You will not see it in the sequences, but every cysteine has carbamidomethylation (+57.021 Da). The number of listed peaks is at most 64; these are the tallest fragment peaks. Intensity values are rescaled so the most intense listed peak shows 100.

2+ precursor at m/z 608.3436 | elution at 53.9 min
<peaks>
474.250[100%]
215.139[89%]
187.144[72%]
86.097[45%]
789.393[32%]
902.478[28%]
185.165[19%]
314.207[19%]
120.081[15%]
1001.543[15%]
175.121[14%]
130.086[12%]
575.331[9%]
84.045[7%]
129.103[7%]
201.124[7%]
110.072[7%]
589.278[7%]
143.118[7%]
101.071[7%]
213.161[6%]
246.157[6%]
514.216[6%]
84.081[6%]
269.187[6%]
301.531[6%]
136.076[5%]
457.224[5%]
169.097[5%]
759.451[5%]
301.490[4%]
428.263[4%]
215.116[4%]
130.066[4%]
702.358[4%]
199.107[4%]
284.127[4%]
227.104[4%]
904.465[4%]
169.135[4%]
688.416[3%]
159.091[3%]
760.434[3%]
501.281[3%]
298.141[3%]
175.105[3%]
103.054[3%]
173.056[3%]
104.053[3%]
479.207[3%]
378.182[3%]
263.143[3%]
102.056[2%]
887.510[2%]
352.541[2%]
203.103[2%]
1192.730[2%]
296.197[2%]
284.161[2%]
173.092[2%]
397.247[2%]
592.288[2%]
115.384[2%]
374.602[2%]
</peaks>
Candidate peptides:
1. TLVISLDPAMR - very strong, 99%
Matched intensity: 71%
Marked peaks:
175.12  y1
474.25  y4
589.28  y5
702.36  y6
789.39  y7
902.48  y8
1001.54  y9
501.28  y9²⁺
215.14  b2
314.21  b3
457.22  y4-NH3
296.20  b3-H2O
187.14  a2
169.10  int PA
185.17  int LV-CO
201.12  int IS
213.16  int LV
284.13  int DPA
86.10  imm L/I
104.05  imm M

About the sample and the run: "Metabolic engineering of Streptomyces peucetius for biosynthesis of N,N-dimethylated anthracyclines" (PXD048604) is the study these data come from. The origin of the sample is Streptomyces peucetius subsp. caesius. The enzyme used for digestion was trypsin. Tandem mass spectra were obtained on Q Exactive HF by means of HCD fragmentation.